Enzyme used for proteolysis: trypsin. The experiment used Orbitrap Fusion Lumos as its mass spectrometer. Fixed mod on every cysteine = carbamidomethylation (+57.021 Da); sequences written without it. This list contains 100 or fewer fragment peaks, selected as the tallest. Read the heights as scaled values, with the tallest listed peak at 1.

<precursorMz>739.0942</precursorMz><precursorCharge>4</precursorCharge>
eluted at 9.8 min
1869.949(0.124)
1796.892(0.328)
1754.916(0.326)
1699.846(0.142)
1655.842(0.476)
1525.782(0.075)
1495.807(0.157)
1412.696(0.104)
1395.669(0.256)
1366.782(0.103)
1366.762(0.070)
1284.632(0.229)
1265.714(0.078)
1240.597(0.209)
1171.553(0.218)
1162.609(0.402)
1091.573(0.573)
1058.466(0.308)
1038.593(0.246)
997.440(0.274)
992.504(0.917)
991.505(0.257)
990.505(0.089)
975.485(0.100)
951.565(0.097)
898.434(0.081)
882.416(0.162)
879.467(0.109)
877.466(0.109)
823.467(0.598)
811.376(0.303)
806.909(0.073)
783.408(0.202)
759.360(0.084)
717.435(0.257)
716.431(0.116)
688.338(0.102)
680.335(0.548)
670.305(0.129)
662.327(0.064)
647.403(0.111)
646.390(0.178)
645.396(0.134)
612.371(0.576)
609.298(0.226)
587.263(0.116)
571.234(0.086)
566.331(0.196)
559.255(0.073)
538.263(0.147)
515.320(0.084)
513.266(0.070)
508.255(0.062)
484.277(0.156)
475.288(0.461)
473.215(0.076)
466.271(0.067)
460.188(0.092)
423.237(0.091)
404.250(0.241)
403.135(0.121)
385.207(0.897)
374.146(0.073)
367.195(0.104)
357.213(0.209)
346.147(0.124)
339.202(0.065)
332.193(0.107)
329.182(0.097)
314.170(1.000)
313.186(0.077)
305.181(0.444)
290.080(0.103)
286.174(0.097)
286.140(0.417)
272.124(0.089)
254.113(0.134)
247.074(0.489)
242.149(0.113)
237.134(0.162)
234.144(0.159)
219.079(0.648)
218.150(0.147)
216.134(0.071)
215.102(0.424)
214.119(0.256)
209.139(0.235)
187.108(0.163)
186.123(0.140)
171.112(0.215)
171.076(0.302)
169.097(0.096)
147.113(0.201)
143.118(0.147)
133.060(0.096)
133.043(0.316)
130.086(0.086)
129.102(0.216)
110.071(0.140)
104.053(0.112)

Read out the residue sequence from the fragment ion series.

The precursor ion at m/z 739.0942 carries charge 4+, so its neutral mass is 2952.348 Da.

Reading from the C-terminal end, the y series starts at water plus a proton (19.018):
y1 147.113: +128.095 = K
y2 218.150: +71.037 = A
y3 332.193: +114.043 = N
y(n) 783.408: +451.215 = a gap, left open
y(n) 898.434: +115.026 = D
y(n) 1058.466: +160.032 = C(+57.02)
y(n) 1171.553: +113.087 = L/I
y(n) 1284.632: +113.079 = L/I
y(n) 1412.696: +128.064 = Q
y(n) 1525.782: +113.086 = L/I
y(n) 1699.846: +174.064 = a gap consistent with S + S
y(n) 1796.892: +97.046 = P
Last y ion to whole peptide (MH+): 1156.46 = a gap, left open

b ladder as read from the N-terminus, with a proton (1.007) as the base:
b(n) 286.174: +285.167 = possibly V + W
b(n) 423.237: +137.063 = H
b(n) 538.263: +115.026 = D
b(n) 609.298: +71.035 = A
b(n) 680.335: +71.037 = A
b(n) 811.376: +131.041 = M
b(n) 882.416: +71.040 = A
b(n) 997.440: +115.024 = D

Joining the ladders at b 997.440 and y 1796.892: 160.03 = C(+57.02)

Result: [285.167]HDAAMADCP[174.064]LQLLCD[451.215]NAK, incomplete where a mass is shown. Leu and Ile weigh the same, so both are written L.

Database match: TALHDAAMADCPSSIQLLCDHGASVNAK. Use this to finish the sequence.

- TAL: calculated 285.169, observed 285.167
- SS: calculated 174.064, observed 174.064
- HGASV: calculated 451.218, observed 451.215
Total: 2952.353 Da calculated, 2952.348 Da from the precursor.

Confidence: almost certain, 99%
Fragment annotation:
mz,ion
104.053,Imm-M
110.071,Imm-H
129.102,y1-H2O+
130.086,y1-NH3+
133.043,Imm-C(cam)
147.113,y1+
216.134,y4++
218.150,y2+
254.113,internal PSS-H2O
272.124,internal PSS
286.174,b3+
329.182,internal SIQ
332.193,y3+
385.207,internal PSSI
423.237,b4+
513.266,internal PSSIQ
538.263,b5+
609.298,b6+
662.327,b7-H2O+
680.335,b7+
783.408,y8+
806.909,y15++
811.376,b8+
882.416,b9+
898.434,y9+
997.440,b10+
1058.466,y10+
1171.553,y11+
1284.632,y12+
1395.669,y13-NH3+
1412.696,y13+
1525.782,y14+
1699.846,y16+
1796.892,y17+
Another precursor seems to contribute: DMVNVCETNLSKPNPPSLAK (3+), giving b2+ 247.074, b4+ 460.188, y5+ 515.320, b5+ 559.255, y6+ 612.371, y8+ 823.467, y9+ 951.565, y10+ 1038.593, y12+ 1265.714, y13+ 1366.762, y14+ 1495.807, y15+ 1655.842, y16+ 1754.916